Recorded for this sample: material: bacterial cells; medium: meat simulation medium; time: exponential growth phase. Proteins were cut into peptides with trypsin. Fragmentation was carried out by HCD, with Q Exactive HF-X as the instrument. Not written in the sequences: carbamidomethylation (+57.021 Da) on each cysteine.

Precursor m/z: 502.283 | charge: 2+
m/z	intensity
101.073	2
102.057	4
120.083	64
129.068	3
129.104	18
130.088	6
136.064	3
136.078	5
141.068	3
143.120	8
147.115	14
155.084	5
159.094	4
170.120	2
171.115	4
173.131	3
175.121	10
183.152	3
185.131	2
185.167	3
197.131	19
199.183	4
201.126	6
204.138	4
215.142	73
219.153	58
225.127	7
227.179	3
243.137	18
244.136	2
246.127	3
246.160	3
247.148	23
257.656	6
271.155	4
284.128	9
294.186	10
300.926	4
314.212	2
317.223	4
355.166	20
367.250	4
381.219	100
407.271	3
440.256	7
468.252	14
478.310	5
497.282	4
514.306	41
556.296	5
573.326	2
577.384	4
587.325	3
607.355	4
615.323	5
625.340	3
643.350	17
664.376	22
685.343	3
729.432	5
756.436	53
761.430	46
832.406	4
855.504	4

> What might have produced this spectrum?
ELPGEAIFK (confident)

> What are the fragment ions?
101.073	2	?
102.057	4	a1
120.083	64	imm. F
129.068	3	?
129.104	18	y1-H2O
130.088	6	y1-NH3
136.064	3	?
136.078	5	?
141.068	3	?
143.120	8	?
147.115	14	y1
155.084	5	int PG
159.094	4	?
170.120	2	?
171.115	4	?
173.131	3	?
175.121	10	?
183.152	3	?
185.131	2	int AI
185.167	3	?
197.131	19	?
199.183	4	?
201.126	6	?
204.138	4	?
215.142	73	a2
219.153	58	?
225.127	7	b2-H2O
227.179	3	?
243.137	18	b2
244.136	2	?
246.127	3	?
246.160	3	?
247.148	23	?
257.656	6	?
271.155	4	?
284.128	9	int PGE
294.186	10	y2
300.926	4	?
314.212	2	?
317.223	4	?
355.166	20	int PGEA
367.250	4	?
381.219	100	y7²⁺
407.271	3	y3
440.256	7	?
468.252	14	int PGEAI
478.310	5	y4
497.282	4	?
514.306	41	?
556.296	5	?
573.326	2	?
577.384	4	?
587.325	3	?
607.355	4	y5
615.323	5	int PGEAIF
625.340	3	?
643.350	17	?
664.376	22	y6
685.343	3	?
729.432	5	?
756.436	53	?
761.430	46	y7
832.406	4	?
855.504	4	?
Looks chimeric with: FVIEPLER [z=2] - 175.121 y1, 247.148 b2, 514.306 y4, 643.350 y5, 756.436 y6, 855.504 y7